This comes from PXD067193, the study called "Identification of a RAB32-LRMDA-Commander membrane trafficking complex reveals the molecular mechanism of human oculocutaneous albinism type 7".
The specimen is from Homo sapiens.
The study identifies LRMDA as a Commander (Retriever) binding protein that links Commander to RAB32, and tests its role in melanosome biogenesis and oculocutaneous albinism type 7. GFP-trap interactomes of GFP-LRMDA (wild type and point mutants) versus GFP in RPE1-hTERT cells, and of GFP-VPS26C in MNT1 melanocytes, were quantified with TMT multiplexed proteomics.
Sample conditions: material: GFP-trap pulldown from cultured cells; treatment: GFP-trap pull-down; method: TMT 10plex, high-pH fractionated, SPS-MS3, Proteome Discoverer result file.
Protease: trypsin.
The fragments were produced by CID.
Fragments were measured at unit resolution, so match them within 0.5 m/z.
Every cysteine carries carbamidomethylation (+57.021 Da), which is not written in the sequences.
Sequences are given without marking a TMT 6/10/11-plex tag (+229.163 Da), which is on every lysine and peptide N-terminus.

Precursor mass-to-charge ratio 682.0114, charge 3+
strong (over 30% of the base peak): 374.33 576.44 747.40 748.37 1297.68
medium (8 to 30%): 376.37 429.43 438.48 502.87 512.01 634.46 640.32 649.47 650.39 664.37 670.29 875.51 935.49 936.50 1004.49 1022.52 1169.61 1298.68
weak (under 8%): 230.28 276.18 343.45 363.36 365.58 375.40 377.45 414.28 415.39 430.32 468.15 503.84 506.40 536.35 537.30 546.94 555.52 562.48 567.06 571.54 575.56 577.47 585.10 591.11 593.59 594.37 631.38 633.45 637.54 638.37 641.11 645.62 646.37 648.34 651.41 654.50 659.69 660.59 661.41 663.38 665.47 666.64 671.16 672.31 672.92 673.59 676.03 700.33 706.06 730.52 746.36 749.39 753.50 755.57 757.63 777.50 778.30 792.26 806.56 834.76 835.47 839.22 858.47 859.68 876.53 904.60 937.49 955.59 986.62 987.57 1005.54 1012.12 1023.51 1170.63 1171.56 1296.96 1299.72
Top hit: IYQN[Deamidated]GESFQPNCK
Estimated confidence: confident, 99%
Modifications: deamidation on N4 | Molecular formula: C84[13C]8H140N20[15N]2O28S | Theoretical neutral mass: 2043.0137 Da | Share of listed intensity explained: 69% | Bond coverage: 10 of 12 | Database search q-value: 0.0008 | Protein match: CCN family member 1 (CCN1, O00622) | Protein's organism: Homo sapiens | Neutral mass: 2043.012 Da | Residues whose order the peaks leave open: I1-Y2, S7-F8
Fragment ions: 747.40 y_4+; 374.33 y_4++; 576.44 b_8-H2O++; 748.37 y_4+ isotope; 1297.68 b_9+; 649.47 b_9++; 1022.52 y_6+ or b_7+; 935.49 b_6+; 1298.68 b_9+ isotope; 438.48 y_5++; 1169.61 b_8+; 1004.49 b_7-H2O+; 376.37 y_1+; 875.51 y_5+; 650.39 y_3+; 936.50 b_6+ isotope; 640.32 b_9-H2O++; 502.87 b_7-H2O++ or y_6-H2O++; 512.01 y_6++ or b_7++; 634.46 b_3+; 536.35 y_2+; 1005.54 b_7-H2O+ isotope; 1170.63 b_8+ isotope; 506.40 b_2+; 876.53 y_5+ isotope; 858.47 y_5-NH3+; 651.41 y_3+ isotope; 806.56 b_5+; 537.30 y_2+ isotope; 648.34 y_9++; 377.45 y_1+ isotope